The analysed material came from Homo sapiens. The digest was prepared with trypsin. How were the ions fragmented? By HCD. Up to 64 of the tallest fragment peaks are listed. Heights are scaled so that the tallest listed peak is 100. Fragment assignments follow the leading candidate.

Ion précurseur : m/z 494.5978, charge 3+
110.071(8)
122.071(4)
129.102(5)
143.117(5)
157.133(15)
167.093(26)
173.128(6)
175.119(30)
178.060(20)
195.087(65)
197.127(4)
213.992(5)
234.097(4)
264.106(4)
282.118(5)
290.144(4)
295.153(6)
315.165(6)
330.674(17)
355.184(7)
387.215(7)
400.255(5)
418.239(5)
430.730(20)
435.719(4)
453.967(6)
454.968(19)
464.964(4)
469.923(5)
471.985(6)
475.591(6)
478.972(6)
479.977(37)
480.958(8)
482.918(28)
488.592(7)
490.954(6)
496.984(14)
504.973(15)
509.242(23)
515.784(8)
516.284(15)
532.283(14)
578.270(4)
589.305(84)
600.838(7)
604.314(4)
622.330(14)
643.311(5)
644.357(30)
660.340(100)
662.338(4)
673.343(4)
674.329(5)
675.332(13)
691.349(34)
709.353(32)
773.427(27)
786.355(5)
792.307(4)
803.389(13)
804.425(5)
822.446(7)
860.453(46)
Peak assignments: H immonium 110.07 | a2 167.09 | y1 175.12 | b2 195.09 | b3-H2O 264.11 | b3 282.12 | y2 290.14 | y5(2+) 295.15 | int(SGLG) 315.17 | y6(2+) 330.67 | b8(2+) 355.18 | y7(2+) 387.22 | y3 418.24 | y8(2+) 430.73 | y14(3+) 475.59 | prec-H2O(3+) 488.59 | b6 509.24 | y10(2+) 515.78 | y4 532.28 | y5 589.31 | y12(2+) 600.84 | b7-H2O 604.31 | b7 622.33 | y6-NH3 643.31 | y13(2+) 644.36 | y6 660.34 | b8-H2O 691.35 | b8 709.35 | y7 773.43 | b9-H2O 804.43 | b9 822.45 | y8 860.45
First choice: GHSGLGLSLAGNKDR
Confidence: very strong, 99%
Modifications: none
Monoisotopic mass: 1480.7746 Da
Bond coverage: 13 of 14
Species: Homo sapiens
Residues whose order the peaks leave open: G4-L5